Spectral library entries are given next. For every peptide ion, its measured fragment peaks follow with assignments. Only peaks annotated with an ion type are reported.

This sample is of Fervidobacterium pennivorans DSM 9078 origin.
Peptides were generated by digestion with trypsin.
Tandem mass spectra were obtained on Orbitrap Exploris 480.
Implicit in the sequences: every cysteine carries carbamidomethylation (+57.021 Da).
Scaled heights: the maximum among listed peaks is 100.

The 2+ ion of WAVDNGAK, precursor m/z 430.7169
129.103 = 15 "y1-H2O";
130.086 = 13 "y1-NH3";
147.113 = 24 "y1";
159.092 = 100 "imm(W)";
230.128 = 18 "a2";
258.123 = 12 "b2";
275.173 = 20 "y3";
389.214 = 26 "y4";
504.240 = 20 "y5";
603.316 = 35 "y6";
674.352 = 65 "y7"
Certainty: 99%

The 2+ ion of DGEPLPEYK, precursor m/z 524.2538
129.102 = 15 "y1-H2O";
145.061 = 21 "a2";
173.056 = 36 "b2";
183.149 = 26 "int. PL-CO";
187.070 = 18 "int. GE";
211.143 = 18 "int. PL";
227.102 = 17 "int. EP";
302.097 = 16 "b3";
310.174 = 39 "y2";
536.272 = 100 "y4";
649.344 = 17 "y5";
746.410 = 54 "y6"
Certainty: 99%